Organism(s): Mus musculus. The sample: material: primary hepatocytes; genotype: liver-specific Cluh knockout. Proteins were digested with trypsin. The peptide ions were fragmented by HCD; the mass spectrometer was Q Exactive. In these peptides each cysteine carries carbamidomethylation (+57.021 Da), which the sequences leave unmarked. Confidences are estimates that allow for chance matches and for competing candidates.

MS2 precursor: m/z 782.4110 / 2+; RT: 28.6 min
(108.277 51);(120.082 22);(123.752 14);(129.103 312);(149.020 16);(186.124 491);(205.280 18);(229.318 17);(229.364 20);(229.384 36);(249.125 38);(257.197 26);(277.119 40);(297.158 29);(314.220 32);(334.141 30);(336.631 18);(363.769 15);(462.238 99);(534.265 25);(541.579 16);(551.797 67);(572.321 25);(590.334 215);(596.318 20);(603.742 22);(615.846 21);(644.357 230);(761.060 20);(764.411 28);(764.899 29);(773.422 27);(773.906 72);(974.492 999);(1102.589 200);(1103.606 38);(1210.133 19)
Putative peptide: FEGKKPETLGSNTR, probability 0.90
Modifications: none | Theoretical neutral mass: 1562.8053 Da | Mass error: +1.4 ppm | Explained intensity: 77% | Cleavages seen: 5 of 13 | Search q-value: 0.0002 | Precursor neutral mass: 1562.807 Da | Residues the ladder does not order: F1-E2, P6-L9, G10-R14
Annotated peaks:
ion	m/z
imm. F	120.082
internal GK	186.124
a2	249.125
internal KK	257.197
b2	277.119
internal GKK	314.220
b3	334.141
b4	462.238
y5	534.265
y10²⁺	551.797
b5-H2O	572.321
b5	590.334
y11²⁺	615.846
y12²⁺	644.357
p-NH3²⁺	773.906
y9	974.492
y10	1102.589